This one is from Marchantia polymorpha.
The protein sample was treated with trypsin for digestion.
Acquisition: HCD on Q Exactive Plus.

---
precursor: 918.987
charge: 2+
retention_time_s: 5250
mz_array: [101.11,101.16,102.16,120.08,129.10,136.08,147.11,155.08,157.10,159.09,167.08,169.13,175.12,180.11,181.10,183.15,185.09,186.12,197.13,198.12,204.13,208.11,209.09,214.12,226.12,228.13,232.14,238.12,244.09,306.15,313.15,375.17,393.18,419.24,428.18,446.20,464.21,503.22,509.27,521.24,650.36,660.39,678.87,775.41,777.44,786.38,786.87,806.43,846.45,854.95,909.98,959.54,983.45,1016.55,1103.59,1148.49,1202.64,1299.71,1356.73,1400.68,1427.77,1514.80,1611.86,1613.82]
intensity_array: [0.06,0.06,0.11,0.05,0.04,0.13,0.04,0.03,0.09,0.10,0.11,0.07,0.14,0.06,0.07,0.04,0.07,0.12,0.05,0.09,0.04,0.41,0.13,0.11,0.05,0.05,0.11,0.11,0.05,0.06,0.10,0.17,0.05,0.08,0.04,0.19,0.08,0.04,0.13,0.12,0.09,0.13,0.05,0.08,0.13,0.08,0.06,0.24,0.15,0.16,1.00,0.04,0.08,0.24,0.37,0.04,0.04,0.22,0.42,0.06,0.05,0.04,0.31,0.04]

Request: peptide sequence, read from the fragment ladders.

Charge 2+ and m/z 918.987 put the neutral mass of the precursor at 1835.959 Da.

y fragments, read from the C-terminus, starting with one water and one proton (19.018):
y1 175.12: +156.10 = R
y2 306.15: +131.03 = M
y3 419.24: +113.09 = L/I
y5 660.39: +241.15 = a gap that could be L/I + Q
y6 775.41: +115.02 = D
y7 846.45: +71.04 = A
y8 959.54: +113.09 = L/I
y9 1016.55: +57.01 = G
y10 1103.59: +87.04 = S
y11 1202.64: +99.05 = V
y12 1299.71: +97.07 = P
y13 1356.73: +57.02 = G
y14 1427.77: +71.04 = A
y15 1514.80: +87.03 = S
y16 1611.86: +97.06 = P
The whole peptide (MH+) lies 225.11 above the last y ion, matching a gap that could be P + Q

That gives <gap 225.11>PSAGPVSGLAD<gap 241.15>LMR; these steps do not settle the rest. I and L are not distinguished.

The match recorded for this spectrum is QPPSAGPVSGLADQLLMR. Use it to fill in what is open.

The gap of 225.11 is QP, calculated 225.111.
The gap of 241.15 is QL, calculated 241.143.
Total: 1835.956 Da calculated, 1835.959 Da from the precursor.

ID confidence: secure
Interpreted peaks:
- 155.08: int GP
- 157.10: int PS-CO
- 167.08: int PS-H2O
- 169.13: int PV-CO
- 175.12: y1
- 185.09: int PS
- 197.13: int PV
- 198.12: a2
- 208.11: b2-H2O
- 209.09: b2-NH3
- 226.12: b2
- 244.09: int DQ
- 306.15: y2
- 313.15: int PSAG
- 393.18: b4-NH3
- 419.24: y3
- 464.21: b5-NH3
- 509.27: int PSAGPV
- 521.24: b6-NH3
- 650.36: y12(2+)
- 660.39: y5
- 678.87: y13(2+)
- 775.41: y6
- 806.43: y16(2+)
- 846.45: y7
- 854.95: y17(2+)
- 909.98: p-H2O(2+)
- 959.54: y8
- 1016.55: y9
- 1103.59: y10
- 1202.64: y11
- 1299.71: y12
- 1356.73: y13
- 1427.77: y14
- 1514.80: y15
- 1611.86: y16